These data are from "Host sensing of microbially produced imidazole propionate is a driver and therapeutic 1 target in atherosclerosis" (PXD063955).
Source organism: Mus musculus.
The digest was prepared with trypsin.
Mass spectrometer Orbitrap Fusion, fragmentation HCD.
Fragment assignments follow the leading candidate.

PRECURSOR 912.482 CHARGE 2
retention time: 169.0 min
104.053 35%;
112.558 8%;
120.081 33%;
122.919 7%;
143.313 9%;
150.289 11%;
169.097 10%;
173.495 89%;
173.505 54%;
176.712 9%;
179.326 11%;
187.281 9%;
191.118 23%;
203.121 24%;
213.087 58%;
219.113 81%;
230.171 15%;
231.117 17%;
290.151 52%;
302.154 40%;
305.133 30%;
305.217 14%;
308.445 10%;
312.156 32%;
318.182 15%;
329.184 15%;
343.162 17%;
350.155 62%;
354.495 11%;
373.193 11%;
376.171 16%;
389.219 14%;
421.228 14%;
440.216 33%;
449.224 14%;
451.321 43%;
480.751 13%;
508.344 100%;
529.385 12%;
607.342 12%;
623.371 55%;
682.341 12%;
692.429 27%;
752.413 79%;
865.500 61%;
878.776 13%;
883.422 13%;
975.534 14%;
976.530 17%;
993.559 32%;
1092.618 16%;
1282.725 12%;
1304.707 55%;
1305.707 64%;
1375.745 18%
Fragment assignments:
451.321,y1
508.344,y2
623.371,y3
752.413,y4
865.500,y5
993.559,y6
1092.618,y7
1304.707,y9
1375.745,y10
219.113,b2
350.155,b3
449.224,b4
976.530,y6-NH3
191.118,a2
421.228,a4
169.097,internal-AP
203.121,internal-MV-CO
213.087,internal-PD
231.117,internal-MV
302.154,internal-AMV
312.156,internal-PDV
343.162,internal-DVQ
373.193,internal-AMVA
440.216,internal-PDVQ
682.341,internal-PDVQIE
104.053,immonium M
120.081,immonium F
305.217,intact tag
1305.707,y9 iso1
Interpretation: FAMVAPDVQIEDGK(+304.21) [very strong]
Elemental formula: C75[13C]7H131N17[15N]2O25S; Calculated monoisotopic mass: 1822.9460 Da; Share of listed intensity explained: 68%; Protein's organism: Mus musculus; Neutral mass: 1822.949 Da